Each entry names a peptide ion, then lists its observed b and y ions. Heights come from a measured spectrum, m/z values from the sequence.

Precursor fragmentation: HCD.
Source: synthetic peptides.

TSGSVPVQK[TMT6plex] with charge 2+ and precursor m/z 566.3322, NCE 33
[189.087, 4] (b2)
[246.108, 2] (b3)
[333.140, 10] (b4)
[350.731, 33] (y4++)
[376.276, 7] (y1)
[400.266, 4] (y5++)
[432.209, 7] (b5)
[504.334, 16] (y2)
[603.403, 5] (y3)
[700.456, 100] (y4)
[799.524, 2] (y5)
[943.577, 1] (y7)

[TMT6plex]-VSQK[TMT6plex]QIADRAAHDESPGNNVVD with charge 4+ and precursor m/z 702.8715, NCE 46
[134.045, 6] (y1)
[233.113, 18] (y2)
[329.239, 23] (b1)
[416.271, 6] (b2)
[451.297, 10] (b4++)
[495.637, 8] (b9+++)
[515.326, 18] (b5++)
[519.316, 2] (b10+++)
[542.995, 11] (b11+++)
[544.329, 7] (b3)
[571.869, 9] (b6++)
[588.681, 20] (b12+++)
[607.387, 6] (b7++)
[627.023, 100] (b13+++)
[664.901, 26] (b8++)
[670.037, 27] (b14+++)
[699.048, 21] (b15+++)
[742.951, 4] (b9++)
[750.406, 4] (b17+++)
[788.420, 8] (b18+++)
[813.988, 3] (b11++)
[882.518, 7] (b12++)
[940.031, 17] (b13++)
[1004.552, 7] (b14++)
[1048.068, 5] (b15++)
[1328.794, 4] (b8)

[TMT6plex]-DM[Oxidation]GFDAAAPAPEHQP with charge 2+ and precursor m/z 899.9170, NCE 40
[116.071, 9] (y1)
[244.129, 10] (y2)
[345.197, 59] (b1)
[381.188, 64] (y3)
[510.231, 7] (y4)
[607.283, 13] (y5)
[678.321, 3] (y6)
[696.322, 10] (b4)
[775.373, 4] (y7)
[811.349, 74] (b5)
[846.410, 3] (y8)
[882.386, 54] (b6)
[953.424, 75] (b7)
[1024.461, 100] (b8)
[1121.513, 7] (b9)
[1192.551, 22] (b10)
[1418.646, 6] (b12)

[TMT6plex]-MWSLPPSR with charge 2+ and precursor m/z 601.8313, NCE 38
[175.119, 82] (y1)
[262.151, 4] (y2)
[359.204, 21] (y3)
[361.211, 72] (b1)
[456.257, 74] (y4)
[547.290, 31] (b2)
[569.341, 18] (y5)
[634.322, 100] (b3)
[656.373, 33] (y6)
[747.406, 94] (b4)
[842.452, 53] (y7)
[844.459, 3] (b5)

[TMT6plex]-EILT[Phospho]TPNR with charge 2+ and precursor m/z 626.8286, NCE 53
[175.119, 41] (y1)
[289.162, 3] (y2)
[359.213, 100] (b1)
[386.215, 14] (y3)
[472.297, 41] (b2)
[487.262, 3] (y4)
[585.381, 9] (b3)

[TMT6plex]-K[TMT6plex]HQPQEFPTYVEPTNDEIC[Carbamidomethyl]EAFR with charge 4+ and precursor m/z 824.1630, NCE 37
[175.119, 21] (y1)
[294.218, 2] (b1++)
[322.187, 5] (y2)
[362.747, 4] (b2++)
[393.224, 10] (y3)
[402.905, 12] (b6+++)
[426.776, 19] (b3++)
[451.927, 6] (b7+++)
[475.303, 3] (b4++)
[522.267, 7] (y4)
[539.332, 12] (b5++)
[587.428, 7] (b1)
[603.853, 65] (b6++)
[676.301, 10] (y11++)
[677.388, 100] (b7++)
[682.298, 26] (y5)
[724.487, 6] (b2)
[725.914, 10] (b8++)
[776.438, 31] (b9++)
[795.382, 19] (y6)
[852.546, 23] (b3)
[857.969, 26] (b10++)
[907.504, 10] (b11++)
[924.424, 16] (y7)
[972.025, 11] (b12++)
[1039.451, 9] (y8)
[1153.494, 13] (y9)
[1206.700, 6] (b6)
[1254.542, 10] (y10)
[1351.595, 29] (y11)
[1480.637, 4] (y12)

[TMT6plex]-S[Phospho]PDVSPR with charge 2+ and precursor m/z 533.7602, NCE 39
[175.119, 23] (y1)
[272.172, 20] (y2)
[359.204, 17] (y3)
[397.169, 37] (b1)
[458.272, 100] (y4)
[573.299, 5] (y5)
[609.248, 24] (b3)
[670.352, 43] (y6)
[708.317, 4] (b4)

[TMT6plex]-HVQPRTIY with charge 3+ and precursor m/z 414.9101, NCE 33
[182.081, 27] (y1)
[184.118, 11] (b1++)
[233.652, 3] (b2++)
[297.682, 16] (b3++)
[325.187, 2] (y5++)
[367.229, 100] (b1)
[424.259, 18] (b5++)
[466.298, 50] (b2)
[474.782, 25] (b6++)
[531.325, 13] (b7++)
[552.314, 4] (y4)
[594.356, 9] (b3)
[649.367, 84] (y5)
[777.425, 10] (y6)
[876.494, 2] (y7)

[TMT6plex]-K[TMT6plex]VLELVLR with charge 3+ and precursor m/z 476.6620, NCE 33
[175.119, 65] (y1)
[288.203, 5] (y2)
[294.218, 25] (b1++)
[343.752, 27] (b2++)
[387.271, 2] (y3)
[400.294, 19] (b3++)
[464.815, 66] (b4++)
[500.355, 19] (y4)
[521.357, 98] (b5++)
[570.891, 100] (b6++)
[627.433, 31] (b7++)
[629.398, 13] (y5)
[742.482, 14] (y6)
[841.551, 9] (y7)
[1041.707, 3] (b5)